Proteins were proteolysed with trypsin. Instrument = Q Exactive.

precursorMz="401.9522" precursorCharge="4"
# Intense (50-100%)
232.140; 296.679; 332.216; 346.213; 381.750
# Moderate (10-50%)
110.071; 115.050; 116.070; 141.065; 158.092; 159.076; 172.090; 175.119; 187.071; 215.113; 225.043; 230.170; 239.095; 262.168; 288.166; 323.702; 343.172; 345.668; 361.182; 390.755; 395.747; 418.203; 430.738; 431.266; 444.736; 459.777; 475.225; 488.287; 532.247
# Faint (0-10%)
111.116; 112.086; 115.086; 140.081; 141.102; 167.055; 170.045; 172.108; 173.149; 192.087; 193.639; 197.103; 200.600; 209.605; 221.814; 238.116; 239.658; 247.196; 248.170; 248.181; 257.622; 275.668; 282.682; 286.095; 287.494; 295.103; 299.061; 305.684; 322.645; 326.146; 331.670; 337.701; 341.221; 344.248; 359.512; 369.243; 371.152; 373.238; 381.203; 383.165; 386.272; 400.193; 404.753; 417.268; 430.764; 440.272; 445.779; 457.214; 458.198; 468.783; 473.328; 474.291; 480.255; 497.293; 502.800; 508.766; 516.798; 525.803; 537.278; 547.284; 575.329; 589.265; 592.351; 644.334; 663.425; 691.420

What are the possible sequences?
  [TMT6plex]-RHS[Phospho]VVAGGGGGEGR (99%)

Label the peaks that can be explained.
175.12 → y1
232.14 → y2
361.18 → y3
418.20 → y4
209.61 → y4++
475.23 → y5
238.12 → y5++
532.25 → y6
589.27 → y7
386.27 → b1
193.64 → b1++
262.17 → b2++
345.67 → b3++
444.74 → b5++
480.26 → b6++
508.77 → b7++
537.28 → b8++
158.09 → y1-NH3
215.11 → y2-NH3
343.17 → y3-H2O
172.09 → y3-H2O++
400.19 → y4-H2O
200.60 → y4-H2O++
457.21 → y5-H2O
458.20 → y5-NH3
257.62 → y6-H2O++
592.35 → b3-H3PO4
296.68 → b3-H3PO4++
691.42 → b4-H3PO4
346.21 → b4-H3PO4++
395.75 → b5-H3PO4++
431.27 → b6-H3PO4++
459.78 → b7-H3PO4++
488.29 → b8-H3PO4++
516.80 → b9-H3PO4++
115.05 → internal GG
159.08 → internal GE-CO
187.07 → internal GE
110.07 → H immonium
112.09 → R-NH3 immonium
230.17 → intact tag

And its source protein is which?
La-related protein 1 (LARP1, Q6PKG0), residues 1038 to 1051.

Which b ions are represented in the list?
b1, b2, b3, b5, b6, b7 and b8.

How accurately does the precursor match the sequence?
Theory gives m/z 401.9519; the error is then +0.9 ppm.

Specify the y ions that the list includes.
y1, y2, y3, y4, y5, y6 and y7.